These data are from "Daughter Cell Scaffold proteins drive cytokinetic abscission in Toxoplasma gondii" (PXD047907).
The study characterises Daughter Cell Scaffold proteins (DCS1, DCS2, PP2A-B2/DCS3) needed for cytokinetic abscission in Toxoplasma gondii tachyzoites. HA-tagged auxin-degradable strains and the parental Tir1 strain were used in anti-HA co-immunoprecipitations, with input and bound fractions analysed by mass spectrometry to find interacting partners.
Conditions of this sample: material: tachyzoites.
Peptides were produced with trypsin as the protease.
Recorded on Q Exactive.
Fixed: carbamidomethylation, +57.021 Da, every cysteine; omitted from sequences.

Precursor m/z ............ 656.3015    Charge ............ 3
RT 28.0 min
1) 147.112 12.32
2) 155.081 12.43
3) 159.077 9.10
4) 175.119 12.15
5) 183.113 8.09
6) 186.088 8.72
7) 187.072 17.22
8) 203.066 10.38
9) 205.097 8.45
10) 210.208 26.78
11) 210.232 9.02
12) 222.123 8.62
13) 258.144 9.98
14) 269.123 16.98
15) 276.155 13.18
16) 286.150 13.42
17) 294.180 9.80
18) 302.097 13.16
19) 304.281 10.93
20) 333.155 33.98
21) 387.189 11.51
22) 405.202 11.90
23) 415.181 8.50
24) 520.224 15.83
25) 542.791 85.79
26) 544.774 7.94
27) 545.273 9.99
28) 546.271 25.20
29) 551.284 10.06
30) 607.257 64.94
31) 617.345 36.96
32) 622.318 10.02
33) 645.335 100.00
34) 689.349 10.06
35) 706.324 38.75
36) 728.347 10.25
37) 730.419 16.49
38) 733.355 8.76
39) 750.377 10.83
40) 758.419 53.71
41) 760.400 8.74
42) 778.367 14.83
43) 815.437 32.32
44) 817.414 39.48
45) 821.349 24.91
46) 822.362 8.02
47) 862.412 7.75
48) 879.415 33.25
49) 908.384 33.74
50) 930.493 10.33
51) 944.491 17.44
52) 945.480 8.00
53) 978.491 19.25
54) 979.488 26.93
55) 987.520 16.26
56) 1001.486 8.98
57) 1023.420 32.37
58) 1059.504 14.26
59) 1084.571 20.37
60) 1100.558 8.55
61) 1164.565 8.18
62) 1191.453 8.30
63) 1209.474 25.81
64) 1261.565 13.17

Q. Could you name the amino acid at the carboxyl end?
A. It is lysine (K).

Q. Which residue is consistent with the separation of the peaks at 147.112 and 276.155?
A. A difference of 129.043 is observed; it matches glutamate (E), residue mass 129.043.

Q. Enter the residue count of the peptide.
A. The peptide has 17 residues.

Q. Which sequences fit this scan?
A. {"ERPYVLGEDSDVSDEEK": "99%"}

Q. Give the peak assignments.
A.
y1: 147.112
internal GE-CO: 159.077
internal GE: 187.072
internal DS: 203.066
y2-H2O: 258.144
b2-NH3: 269.123
y2: 276.155
b2: 286.150
internal GED: 302.097
y3-H2O: 387.189
y3: 405.202
internal LGED: 415.181
y4: 520.224
b4: 546.271
y5: 607.257
b5: 645.335
y6: 706.324
a6: 730.419
b6: 758.419
b7: 815.437
y7: 821.349
y8: 908.384
b8: 944.491
y9: 1023.420
b9: 1059.504
y11-H2O: 1191.453
y11: 1209.474
b11: 1261.565
Likely co-fragmented peptide: FGQVEQAQEFK [z=2] - b2 205.097, y2 294.180, b3 333.155, y4 551.284, y5 622.318, y6 750.377, y7 879.415, y8 978.491